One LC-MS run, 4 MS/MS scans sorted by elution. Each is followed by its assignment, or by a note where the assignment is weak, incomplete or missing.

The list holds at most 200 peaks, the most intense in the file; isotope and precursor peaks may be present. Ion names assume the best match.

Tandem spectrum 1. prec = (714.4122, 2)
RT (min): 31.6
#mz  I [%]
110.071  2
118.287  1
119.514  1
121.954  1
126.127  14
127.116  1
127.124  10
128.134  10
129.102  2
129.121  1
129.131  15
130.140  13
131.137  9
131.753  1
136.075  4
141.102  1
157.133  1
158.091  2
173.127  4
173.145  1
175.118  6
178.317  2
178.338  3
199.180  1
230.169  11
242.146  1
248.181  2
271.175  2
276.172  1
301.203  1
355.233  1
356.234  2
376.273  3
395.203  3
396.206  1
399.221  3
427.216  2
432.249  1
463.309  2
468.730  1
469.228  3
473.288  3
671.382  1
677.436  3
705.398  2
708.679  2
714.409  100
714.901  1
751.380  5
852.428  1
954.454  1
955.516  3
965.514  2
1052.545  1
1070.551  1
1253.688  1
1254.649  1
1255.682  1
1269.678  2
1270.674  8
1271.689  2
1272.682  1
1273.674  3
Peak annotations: 376.273 y1 +K[TMT6plex], 463.309 y2 +S, 677.436 y4 +TL, 955.516 y6 +YD, 1070.551 y7 +D, 473.288 b2 +K[TMT6plex]D, 751.380 b4 +YD, 852.428 b5 +T, 965.514 b6 +L, 1052.545 b7 +S, 705.398 p-H2O++, 714.409 p++, 136.075 Y immonium, 230.169 intact tag, 126.127 reporter ion, 127.124 reporter ion, 128.134 reporter ion, 129.131 reporter ion, 130.140 reporter ion, 131.137 reporter ion
Rank 1: K[TMT6plex]DYDTLSK[TMT6plex]
How sure: 0.50
Runners-up: [TMT6plex]-KDYDTLSK[TMT6plex] 0.30
The doubt is over which residue is modified.
Neutral mass: 1426.810 Da

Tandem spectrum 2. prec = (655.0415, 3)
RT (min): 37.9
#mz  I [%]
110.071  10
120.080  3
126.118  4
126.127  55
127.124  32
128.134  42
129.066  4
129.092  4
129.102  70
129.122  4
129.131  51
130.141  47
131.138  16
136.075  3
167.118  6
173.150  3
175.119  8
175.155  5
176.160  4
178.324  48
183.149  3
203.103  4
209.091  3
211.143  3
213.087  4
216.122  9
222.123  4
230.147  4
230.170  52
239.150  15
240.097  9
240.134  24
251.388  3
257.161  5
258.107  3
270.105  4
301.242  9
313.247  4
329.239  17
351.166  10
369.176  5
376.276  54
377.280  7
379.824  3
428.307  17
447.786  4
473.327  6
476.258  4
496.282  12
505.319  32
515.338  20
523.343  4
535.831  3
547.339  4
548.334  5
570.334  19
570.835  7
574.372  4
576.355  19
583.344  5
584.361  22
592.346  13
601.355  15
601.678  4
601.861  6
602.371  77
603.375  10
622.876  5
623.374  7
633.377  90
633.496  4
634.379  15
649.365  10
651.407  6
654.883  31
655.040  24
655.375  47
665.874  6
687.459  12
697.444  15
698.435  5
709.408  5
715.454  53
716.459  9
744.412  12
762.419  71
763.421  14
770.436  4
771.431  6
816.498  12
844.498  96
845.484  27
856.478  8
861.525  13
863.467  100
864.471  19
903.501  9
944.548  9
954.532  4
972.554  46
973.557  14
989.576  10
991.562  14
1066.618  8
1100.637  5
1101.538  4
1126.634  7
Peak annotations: 376.276 y1 +K[TMT6plex], 505.319 y2 +E, 576.355 y3 +A, 633.377 y4 +G, 762.419 y5 +E, 863.467 y6 +T, 601.355 b9++, 665.874 b10++ +E, 744.412 y5-H2O, 592.346 b9-H2O++, 649.365 p-NH3+++, 655.040 p+++, 240.097 EGA-H2O internal, 258.107 EGA internal, 230.170 intact tag, 126.118 reporter ion, 126.127 reporter ion, 127.124 reporter ion, 128.134 reporter ion, 129.131 reporter ion, 130.141 reporter ion, 131.138 reporter ion, 377.280 y1 M+1, 601.861 b9++ M+1, 634.379 y4 M+1, 655.375 p+++ M+1, 763.421 y5 M+1, 864.471 y6 M+1
Rank 1: VVSSIEQK[TMT6plex]TEGAEK[TMT6plex]
How sure: 0.90
Runners-up: none in contention
Modifications: a TMT 6/10/11-plex tag on K8 and a TMT 6/10/11-plex tag on K14; Cleavages seen: 6 of 13; Neutral mass: 1962.103 Da; Residues whose order the peaks leave open: V1-K8

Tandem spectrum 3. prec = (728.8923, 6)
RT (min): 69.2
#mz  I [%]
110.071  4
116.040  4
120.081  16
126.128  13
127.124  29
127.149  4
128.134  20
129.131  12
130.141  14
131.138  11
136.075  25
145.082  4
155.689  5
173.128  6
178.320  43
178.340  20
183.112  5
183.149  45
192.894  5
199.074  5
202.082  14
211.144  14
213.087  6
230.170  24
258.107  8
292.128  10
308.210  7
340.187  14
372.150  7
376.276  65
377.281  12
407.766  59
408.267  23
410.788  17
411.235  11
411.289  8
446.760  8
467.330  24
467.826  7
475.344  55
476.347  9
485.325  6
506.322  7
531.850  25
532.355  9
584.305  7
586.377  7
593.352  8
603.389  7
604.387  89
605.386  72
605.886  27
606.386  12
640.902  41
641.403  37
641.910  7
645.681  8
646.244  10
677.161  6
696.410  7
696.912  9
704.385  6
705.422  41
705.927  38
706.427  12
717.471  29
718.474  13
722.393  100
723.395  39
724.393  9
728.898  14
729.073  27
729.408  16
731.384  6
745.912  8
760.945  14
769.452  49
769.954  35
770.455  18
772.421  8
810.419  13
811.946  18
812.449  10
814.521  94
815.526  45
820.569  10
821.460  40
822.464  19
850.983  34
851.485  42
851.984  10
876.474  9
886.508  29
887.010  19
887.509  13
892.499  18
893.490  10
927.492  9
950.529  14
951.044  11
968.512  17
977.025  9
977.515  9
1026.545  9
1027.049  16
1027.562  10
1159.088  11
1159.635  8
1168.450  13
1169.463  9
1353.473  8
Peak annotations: 376.276 y1 +K[TMT6plex], 820.569 y3 +SK[TMT6plex], 410.788 y3++, 467.330 y4++ +I, 531.850 y5++ +E, 640.902 y7++ +AF, 705.422 y8++ +E, 769.452 y9++ +Q, 850.983 y10++ +Y, 886.508 y11++ +A, 950.529 y12++ +Q, 506.322 b2 +[TMT6plex]-YL, 593.352 b3 +S, 722.393 b4 +E, 821.460 b5 +V, 892.499 b6 +A, 811.946 b11++, 977.025 b14++ +QTT, 1026.545 b15++ +V, 696.410 y8-H2O++, 696.912 y8-NH3++, 760.945 y9-NH3++, 704.385 b4-H2O, 968.512 b14-NH3++, 202.082 SN internal, 258.107 QE internal, 292.128 YQ internal, 120.081 F immonium, 136.075 Y immonium, 230.170 intact tag, 126.128 reporter ion, 127.124 reporter ion, 128.134 reporter ion, 129.131 reporter ion, 130.141 reporter ion, 131.138 reporter ion, 377.281 y1 M+1, 411.289 y3++ M+1, 532.355 y5++ M+1, 641.403 y7++ M+1, 641.910 y7++ M+2, 705.927 y8++ M+1, 706.427 y8++ M+2, 723.395 b4 M+1, 724.393 b4 M+2, 769.954 y9++ M+1, 770.455 y9++ M+2, 812.449 b11++ M+1, 822.464 b5 M+1, 851.485 y10++ M+1, 851.984 y10++ M+2, 887.010 y11++ M+1, 887.509 y11++ M+2, 1027.049 b15++ M+1
Rank 1: [TMT6plex]-YLSEVASGDNK[TMT6plex]QTTVSNSQQAYQEAFEISK[TMT6plex]K[TMT6plex] via the M+1 peak
How sure: 0.98
Runners-up: none in contention
Modifications: a TMT 6/10/11-plex tag on the N-terminus, a TMT 6/10/11-plex tag on K11, a TMT 6/10/11-plex tag on K30 and a TMT 6/10/11-plex tag on K31; Cleavages seen: 18 of 30; Neutral mass: 4367.310 Da (M+1 peak); Residues whose order the peaks leave open: Y1-L2, S7-K11, Q12-T14, S16-Q19, A25-F26, S29-K30

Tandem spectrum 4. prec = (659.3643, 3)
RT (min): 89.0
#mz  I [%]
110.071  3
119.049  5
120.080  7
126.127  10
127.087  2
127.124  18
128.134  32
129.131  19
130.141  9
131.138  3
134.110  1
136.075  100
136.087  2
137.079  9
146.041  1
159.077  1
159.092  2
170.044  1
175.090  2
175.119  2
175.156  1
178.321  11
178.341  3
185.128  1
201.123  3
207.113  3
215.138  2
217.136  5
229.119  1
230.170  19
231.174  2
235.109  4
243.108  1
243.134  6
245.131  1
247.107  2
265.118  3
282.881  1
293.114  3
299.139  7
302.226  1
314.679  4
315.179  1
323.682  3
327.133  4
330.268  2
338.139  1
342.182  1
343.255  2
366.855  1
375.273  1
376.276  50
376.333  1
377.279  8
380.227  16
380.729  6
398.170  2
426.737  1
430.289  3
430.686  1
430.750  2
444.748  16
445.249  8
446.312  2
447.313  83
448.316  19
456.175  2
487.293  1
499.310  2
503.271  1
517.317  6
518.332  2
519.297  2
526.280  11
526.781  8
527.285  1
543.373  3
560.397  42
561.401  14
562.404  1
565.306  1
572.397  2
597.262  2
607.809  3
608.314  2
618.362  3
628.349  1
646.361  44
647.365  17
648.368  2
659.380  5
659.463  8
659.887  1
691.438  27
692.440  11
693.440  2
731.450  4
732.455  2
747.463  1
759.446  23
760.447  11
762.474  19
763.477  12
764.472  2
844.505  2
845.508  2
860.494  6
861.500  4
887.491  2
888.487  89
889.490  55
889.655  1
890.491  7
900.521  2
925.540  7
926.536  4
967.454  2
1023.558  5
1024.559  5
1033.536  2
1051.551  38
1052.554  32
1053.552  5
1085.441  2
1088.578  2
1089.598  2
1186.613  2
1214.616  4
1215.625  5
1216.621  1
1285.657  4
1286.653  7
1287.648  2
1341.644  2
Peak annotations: 376.276 y1 +K[TMT6plex], 447.313 y2 +A, 560.397 y3 +L, 691.438 y4 +M, 762.474 y5 +A, 925.540 y6 +Y, 430.289 b1 +[TMT6plex]-K[Lactyl], 517.317 b2 +S, 646.361 b3 +E, 323.682 b3++, 759.446 b4 +I, 380.227 b4++, 888.487 b5 +E, 444.748 b5++, 1051.551 b6 +Y, 526.280 b6++, 1214.616 b7 +Y, 607.809 b7++, 1285.657 b8 +A, 543.373 y3-NH3, 499.310 b2-H2O, 628.349 b3-H2O, 314.679 b3-H2O++, 1033.536 b6-H2O, 618.362 a3, 731.450 a4, 860.494 a5, 1023.558 a6, 1186.613 a7, 185.128 LA internal, 207.113 YA-CO internal, 215.138 EI-CO internal, 217.136 ML-CO internal, 235.109 YA internal, 243.134 EI internal, 245.131 ML internal, 265.118 EY-CO internal, 293.114 EY internal, 299.139 YY-CO internal, 327.133 YY internal, 398.170 YYA internal, 456.175 EYY internal, 136.075 Y immonium, 230.170 intact tag, 126.127 reporter ion, 127.124 reporter ion, 128.134 reporter ion, 129.131 reporter ion, 130.141 reporter ion, 131.138 reporter ion, 137.079 Y immonium M+1, 231.174 intact tag M+1, 315.179 b3-H2O++ M+1, 377.279 y1 M+1, 380.729 b4++ M+1, 445.249 b5++ M+1, 448.316 y2 M+1, 526.781 b6++ M+1, 527.285 b6++ M+2, 561.401 y3 M+1, 562.404 y3 M+2, 608.314 b7++ M+1, 647.365 b3 M+1, 648.368 b3 M+2, 692.440 y4 M+1, 693.440 y4 M+2, 732.455 a4 M+1, 760.447 b4 M+1, 763.477 y5 M+1, 861.500 a5 M+1, 889.490 b5 M+1, 890.491 b5 M+2, 926.536 y6 M+1, 1024.559 a6 M+1, 1052.554 b6 M+1, 1053.552 b6 M+2, 1215.625 b7 M+1, 1216.621 b7 M+2
Rank 1: [TMT6plex]-K[Lactyl]SEIEYYAMLAK[TMT6plex]
How sure: 0.75
Runners-up: none in contention
Neutral mass: 1975.071 Da

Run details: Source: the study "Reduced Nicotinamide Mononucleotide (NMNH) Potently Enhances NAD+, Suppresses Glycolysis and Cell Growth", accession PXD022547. Origin (species): Homo sapiens. The study tests whether reduced nicotinamide mononucleotide (NMNH) raises NAD+ and NADH more strongly than NMN and how it affects glycolysis, the TCA cycle and cell growth. Proteomics of human cultured cells treated with NMNH or control used TMT sixplex labelling, so each run holds a mix of conditions, apparently split into HPLC fractions. The protein sample was treated with trypsin for digestion. These are HCD spectra acquired on Orbitrap Fusion Lumos.